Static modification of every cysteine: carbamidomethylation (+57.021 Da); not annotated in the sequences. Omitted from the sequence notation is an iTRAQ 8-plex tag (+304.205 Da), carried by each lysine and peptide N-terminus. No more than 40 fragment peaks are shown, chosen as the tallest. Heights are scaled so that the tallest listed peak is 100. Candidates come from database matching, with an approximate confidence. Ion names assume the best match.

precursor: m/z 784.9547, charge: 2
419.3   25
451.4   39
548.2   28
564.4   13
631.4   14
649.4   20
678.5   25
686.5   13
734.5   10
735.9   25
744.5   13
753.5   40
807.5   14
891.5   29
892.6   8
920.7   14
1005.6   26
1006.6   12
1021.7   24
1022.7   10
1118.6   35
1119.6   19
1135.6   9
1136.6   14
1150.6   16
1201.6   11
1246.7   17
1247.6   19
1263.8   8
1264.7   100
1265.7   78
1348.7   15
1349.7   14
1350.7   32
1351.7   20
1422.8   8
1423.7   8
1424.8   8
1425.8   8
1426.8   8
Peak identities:
419.3 b1
451.4 y1
548.2 b2
564.4 y2
631.4 b3-18
649.4 b3
678.5 y3
734.5 a4
744.5 b4-18
807.5 y4
891.5 b5
892.6 b5 isotope
920.7 y5
1005.6 b6
1006.6 b6 isotope
1021.7 y6
1022.7 y6 isotope
1118.6 b7
1119.6 b7 isotope
1150.6 y7
Possible peptides:
* NETLENLK (almost certain, 99%)
Modified residues: only the fixed ones | Molecular formula: C54[13C]14H117N17[15N]2O22 | Mass error: -5.3 ppm | Bonds covered: 7 of 7 | Source protein: Phosphoinositide phospholipase C (Plcl2, F1M324) | Location: 1080-1087

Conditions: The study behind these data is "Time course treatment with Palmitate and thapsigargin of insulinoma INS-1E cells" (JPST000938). The sample was obtained from Rattus rattus. Recorded for this sample: material: INS-1E insulinoma cells; strain: INS-1E. The proteins underwent trypsin digestion. Acquisition details: instrument LTQ Orbitrap Velos, fragmentation CID. The fragment scans are low resolution (about ±0.5 m/z).